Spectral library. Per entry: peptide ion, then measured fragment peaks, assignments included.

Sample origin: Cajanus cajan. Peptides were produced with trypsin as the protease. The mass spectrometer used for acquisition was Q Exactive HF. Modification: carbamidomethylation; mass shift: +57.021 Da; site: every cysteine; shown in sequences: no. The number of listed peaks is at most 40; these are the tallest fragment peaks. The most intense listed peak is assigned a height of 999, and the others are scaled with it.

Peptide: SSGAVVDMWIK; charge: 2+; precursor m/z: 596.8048
(130.065, 165)
(130.086, 301) = y(1)-17
(136.076, 646)
(147.113, 394) = y(1)
(155.081, 627)
(157.061, 225) = b(2)-18
(159.092, 490) = imm. W
(173.128, 369)
(183.113, 181)
(201.124, 260)
(214.082, 371) = b(3)-18
(222.095, 821)
(232.093, 210) = b(3)
(233.129, 250)
(249.160, 346)
(260.197, 283) = y(2)
(261.123, 177)
(263.139, 999)
(271.107, 201)
(272.175, 150)
(275.134, 132) = a(4)
(303.132, 234) = b(4)
(320.160, 734)
(335.135, 138)
(358.151, 257)
(432.188, 318)
(439.231, 337)
(443.229, 217)
(446.276, 311) = y(3)
(479.227, 151)
(590.269, 336)
(601.241, 283)
(617.340, 710)
(618.266, 281)
(692.344, 180) = y(5)
(714.328, 145)
(780.403, 467)
(791.410, 333) = y(6)
(877.455, 886)
(890.482, 175) = y(7)
Match confidence: 99%